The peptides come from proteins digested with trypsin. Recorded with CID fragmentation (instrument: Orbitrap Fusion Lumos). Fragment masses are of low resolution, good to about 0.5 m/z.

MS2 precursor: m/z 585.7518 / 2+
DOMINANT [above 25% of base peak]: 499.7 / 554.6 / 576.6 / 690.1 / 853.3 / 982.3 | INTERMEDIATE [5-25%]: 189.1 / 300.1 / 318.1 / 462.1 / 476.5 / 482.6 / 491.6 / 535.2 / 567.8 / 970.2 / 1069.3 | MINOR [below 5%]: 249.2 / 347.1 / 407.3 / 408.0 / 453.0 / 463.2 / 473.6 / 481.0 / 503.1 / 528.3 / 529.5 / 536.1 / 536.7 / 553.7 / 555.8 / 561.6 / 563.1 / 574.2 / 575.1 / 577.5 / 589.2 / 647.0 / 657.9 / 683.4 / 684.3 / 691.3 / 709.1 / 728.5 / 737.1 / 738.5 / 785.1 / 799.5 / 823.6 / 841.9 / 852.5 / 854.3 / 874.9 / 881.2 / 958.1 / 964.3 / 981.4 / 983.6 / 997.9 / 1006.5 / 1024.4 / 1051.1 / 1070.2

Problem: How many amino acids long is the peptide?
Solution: 9 residues in total.

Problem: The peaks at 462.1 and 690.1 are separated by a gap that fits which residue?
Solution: The distance between the peaks is 228.0, which fits the residue mass of cysteine (C) with N-ethylmaleimide, 228.1.

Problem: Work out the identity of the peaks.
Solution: b2 (189.1); b3-H2O (300.1); b3 (318.1); y3 (347.1); y4 (462.1); b4 (481.0); y7++ (491.6); y8++ (535.2); parent-H2O++ (576.6); y5 (690.1); y5 13C (691.3); b5 (709.1); y6 (853.3); y6 13C (854.3); y7-H2O (964.3); y7 (982.3); b8 (1024.4); y8 (1069.3); y8 13C (1070.2)

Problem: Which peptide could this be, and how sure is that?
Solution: TSEYC(nem)DSLK - 99%

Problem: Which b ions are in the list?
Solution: b2, b3, b4, b5 and b8.